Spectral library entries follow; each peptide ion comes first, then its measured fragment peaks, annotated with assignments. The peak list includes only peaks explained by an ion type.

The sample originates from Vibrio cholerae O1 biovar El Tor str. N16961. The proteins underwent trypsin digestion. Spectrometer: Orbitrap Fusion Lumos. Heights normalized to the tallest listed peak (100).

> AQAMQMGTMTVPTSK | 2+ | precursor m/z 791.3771
1) 101.07; 14 "immonium Q"
2) 104.05; 4 "immonium M"
3) 129.10; 35 "y1-H2O"
4) 130.09; 12 "y1-NH3"
5) 147.11; 22 "y1"
6) 183.08; 14 "b2-NH3"
7) 200.10; 56 "b2"
8) 234.14; 20 "y2"
9) 253.13; 8 "b3-H2O"
10) 271.14; 54 "b3"
11) 331.14; 9 "int QAM"
12) 335.20; 8 "y3"
13) 432.25; 100 "y4"
14) 531.32; 10 "y5"
15) 864.45; 11 "y8"
16) 921.46; 28 "y9"
17) 1052.51; 13 "y10"
18) 1180.57; 11 "y11"
Posterior probability: 99%